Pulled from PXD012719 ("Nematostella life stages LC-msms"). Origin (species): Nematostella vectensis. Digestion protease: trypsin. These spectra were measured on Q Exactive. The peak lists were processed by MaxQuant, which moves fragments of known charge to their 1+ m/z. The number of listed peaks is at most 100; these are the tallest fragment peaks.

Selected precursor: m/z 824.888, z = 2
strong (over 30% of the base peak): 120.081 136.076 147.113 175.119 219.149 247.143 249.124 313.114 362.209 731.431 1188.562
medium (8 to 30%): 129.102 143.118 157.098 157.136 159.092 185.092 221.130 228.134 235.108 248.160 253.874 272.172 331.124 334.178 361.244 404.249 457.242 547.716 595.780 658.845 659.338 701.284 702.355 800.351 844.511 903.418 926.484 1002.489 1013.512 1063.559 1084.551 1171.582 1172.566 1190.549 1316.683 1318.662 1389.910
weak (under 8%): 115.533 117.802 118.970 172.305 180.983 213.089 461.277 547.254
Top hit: DSQFSASSEYSVTLK 99%
Molecular formula: C71H109N17O28; Theoretical neutral mass: 1647.7628 Da; Cleavages seen: 7 of 14; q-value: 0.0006; Observed mass: 1647.761 Da
Identified fragments: 120.081 [imm F], 136.076 [imm Y], 313.114 [b3-H2O], 147.113 [y1], 129.102 [y1-H2O], 1013.512 [y9], 1318.662 [y12], 1171.582 [y11], 1084.551 [y10], 361.244 [y3], 926.484 [y8], 331.124 [b3]